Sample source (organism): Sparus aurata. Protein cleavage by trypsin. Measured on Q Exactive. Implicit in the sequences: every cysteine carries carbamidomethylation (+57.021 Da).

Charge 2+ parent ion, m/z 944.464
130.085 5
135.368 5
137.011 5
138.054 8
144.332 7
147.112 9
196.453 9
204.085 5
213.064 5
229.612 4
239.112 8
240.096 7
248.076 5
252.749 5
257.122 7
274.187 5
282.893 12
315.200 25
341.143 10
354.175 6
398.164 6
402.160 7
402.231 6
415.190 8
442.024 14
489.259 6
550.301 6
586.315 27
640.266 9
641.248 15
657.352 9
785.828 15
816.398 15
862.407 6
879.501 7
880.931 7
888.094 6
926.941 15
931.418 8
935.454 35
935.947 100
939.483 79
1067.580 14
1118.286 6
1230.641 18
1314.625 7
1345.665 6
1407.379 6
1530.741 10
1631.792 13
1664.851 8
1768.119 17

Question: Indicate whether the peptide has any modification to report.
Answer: No reportable modification.

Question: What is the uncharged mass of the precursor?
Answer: 1886.913 Da, i.e. (m/z − 1.00728) × 2.

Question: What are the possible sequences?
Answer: QQTGQDYKPGQAPSSPAK
Match confidence: 0.99

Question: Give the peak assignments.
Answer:
  130.085 y(1)-NH3
  147.112 y(1)
  239.112 b(2)-H2O
  240.096 b(2)-NH3
  257.122 b(2)
  315.200 y(3)
  341.143 b(3)-NH3
  354.175 internal PGQA
  398.164 b(4)-NH3
  402.160 internal TGQD
  402.231 y(4)
  415.190 b(4)
  489.259 y(5)
  586.315 y(6)
  640.266 b(6)-H2O
  641.248 b(6)-NH3
  657.352 y(7)
  816.398 y(16)^2
  862.407 b(17)-H2O^2
  931.418 b(8)-H2O
  935.454 prec-H2O^2
  935.947 prec-NH3^2
  939.483 y(10)
  1067.580 y(11)
  1230.641 y(12)
  1345.665 y(13)
  1530.741 y(15)
  1631.792 y(16)

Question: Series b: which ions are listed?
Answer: b2 and b4.

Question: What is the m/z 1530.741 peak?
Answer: Ion y(15) is the peak at m/z 1530.741: the last 15 residues (GQDYKPGQAPSSPAK), charge 1+.

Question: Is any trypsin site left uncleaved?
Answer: Zero.

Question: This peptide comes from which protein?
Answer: Bifunctional glutamate/proline--tRNA ligase (EPRS1, A0A671YUF6), residues 1032 to 1049.